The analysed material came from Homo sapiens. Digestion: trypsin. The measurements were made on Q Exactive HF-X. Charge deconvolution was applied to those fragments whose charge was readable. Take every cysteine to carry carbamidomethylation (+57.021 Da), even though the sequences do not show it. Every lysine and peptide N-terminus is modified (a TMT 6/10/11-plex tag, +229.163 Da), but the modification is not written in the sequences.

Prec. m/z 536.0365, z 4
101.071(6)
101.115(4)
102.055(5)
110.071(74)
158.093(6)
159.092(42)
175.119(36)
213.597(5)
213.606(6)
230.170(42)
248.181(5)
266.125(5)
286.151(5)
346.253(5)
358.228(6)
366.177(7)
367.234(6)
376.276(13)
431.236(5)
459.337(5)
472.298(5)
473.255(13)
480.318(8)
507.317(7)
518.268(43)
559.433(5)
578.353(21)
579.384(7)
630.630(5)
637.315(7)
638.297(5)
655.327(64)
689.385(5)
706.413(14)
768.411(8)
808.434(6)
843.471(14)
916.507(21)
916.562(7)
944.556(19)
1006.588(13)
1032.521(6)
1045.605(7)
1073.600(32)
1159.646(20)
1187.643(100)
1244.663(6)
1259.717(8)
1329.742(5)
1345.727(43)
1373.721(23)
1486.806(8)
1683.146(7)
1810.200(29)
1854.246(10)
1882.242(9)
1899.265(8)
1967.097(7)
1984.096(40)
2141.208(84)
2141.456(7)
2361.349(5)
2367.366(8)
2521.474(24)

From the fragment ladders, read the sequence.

The precursor's neutral mass is 2140.117 Da, given m/z 536.0365 and charge 4+.

y ladder, starting at 19.018 for water plus a proton, read from the C-terminus:
y1 175.119: +156.101 = R
y3 431.236: +256.117 = a gap consistent with Q + Q
y4 518.268: +87.032 = S
y5 655.327: +137.059 = H
y6 768.411: +113.084 = L/I
From the last y ion up to MH+: 1372.71 = a stretch that the mass alone does not identify

b series read N-terminus first; origin at a proton (1.007):
b1 358.228: +357.221 = Q with the terminal +229.16
b2 473.255: +115.027 = D
b4 944.556: +471.301 = a gap (could be K(+229.16) + N, in either order)
b5 1073.600: +129.044 = E
b6 1187.643: +114.043 = N
b7 1373.721: +186.078 = W
b8 1486.806: +113.085 = L/I

Combined: QD[471.301 Da]ENWLHS[256.117 Da]R. These steps give only the mass of each gap. L = Leu or Ile.

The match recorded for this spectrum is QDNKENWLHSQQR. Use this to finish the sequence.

471.301 = NK[+229.1629] (calculated 471.301)
256.117 = QQ (calculated 256.117)
Total: 2140.118 Da calculated, 2140.117 Da from the precursor.

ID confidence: 0.99
Ions assigned: {"101.071": "Q immonium", "102.055": "E immonium", "110.071": "H immonium", "158.093": "y1-NH3", "159.092": "W immonium", "175.119": "y1", "230.170": "whole tag", "286.151": "y2-NH3", "358.228": "b1", "431.236": "y3", "473.255": "b2", "518.268": "y4", "637.315": "y5-H2O", "638.297": "y5-NH3", "655.327": "y5", "768.411": "y6", "916.562": "a4", "944.556": "b4", "1045.605": "a5", "1073.600": "b5", "1159.646": "a6", "1187.643": "b6", "1345.727": "a7", "1373.721": "b7", "1486.806": "b8"}